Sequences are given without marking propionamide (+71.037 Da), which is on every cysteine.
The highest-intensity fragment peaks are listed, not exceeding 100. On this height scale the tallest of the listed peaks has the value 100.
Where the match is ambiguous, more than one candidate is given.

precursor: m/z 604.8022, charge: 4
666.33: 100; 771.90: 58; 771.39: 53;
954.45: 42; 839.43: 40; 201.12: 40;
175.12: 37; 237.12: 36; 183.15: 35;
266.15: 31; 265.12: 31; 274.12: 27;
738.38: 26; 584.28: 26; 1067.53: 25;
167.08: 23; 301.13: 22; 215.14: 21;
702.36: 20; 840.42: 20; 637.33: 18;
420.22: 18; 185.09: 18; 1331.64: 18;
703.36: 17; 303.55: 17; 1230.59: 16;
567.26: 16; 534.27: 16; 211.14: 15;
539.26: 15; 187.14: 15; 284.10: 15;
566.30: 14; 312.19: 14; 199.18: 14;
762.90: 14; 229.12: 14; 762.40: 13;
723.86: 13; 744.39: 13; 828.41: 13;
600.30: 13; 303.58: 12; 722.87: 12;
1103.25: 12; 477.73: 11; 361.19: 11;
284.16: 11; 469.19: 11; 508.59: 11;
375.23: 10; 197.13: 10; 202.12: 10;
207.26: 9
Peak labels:
int(PS-18)	167.08
y1	175.12
int(PI-28)	183.15
int(PS)	185.09
int(IT-28)	187.14
int(IT-18)	197.13
int(LD-28)	201.12
int(PI)	211.14
int(IT)	215.14
int(LD)	229.12
int(TY-28)	237.12
int(TY)	265.12
b3-18	274.12
int(WN)	301.13
int(PIT)	312.19
y2	361.19
y6^2	420.22
y7^2	477.73
y8^2	534.27
int(PSVWN)	584.28
p-18^4	600.30
y10^2	666.33
y5	702.36
int(PITYLD)	703.36
y11^2	722.87
y12-18^2	762.40
y12-18^2 M+1	762.90
y12^2	771.39
y12^2 M+1	771.90
y13^2	828.41
y6	839.43
y7	954.45
y8	1067.53
y9	1230.59
y10	1331.64
Peptide matches: {"GSFPSVWNPITYLDHNNLWR": "almost certain, 99%"}
PTMs: none | Share of listed intensity explained: 75% | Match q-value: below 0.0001 | Observed mass: 2415.180 Da | Order taken from the database: G1-W7, N16-L18

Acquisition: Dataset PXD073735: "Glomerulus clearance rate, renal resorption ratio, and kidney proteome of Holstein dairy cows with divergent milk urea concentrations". Sample species: Bos taurus. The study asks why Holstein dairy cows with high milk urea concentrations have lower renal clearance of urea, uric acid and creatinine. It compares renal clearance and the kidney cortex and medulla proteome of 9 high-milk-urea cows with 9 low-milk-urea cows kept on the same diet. Sample details: strain: German Holstein; material: kidney cortex and medulla; medium: total mixed ration, 15% crude protein. Proteins were proteolysed with trypsin. Instrument of acquisition: Q Exactive HF.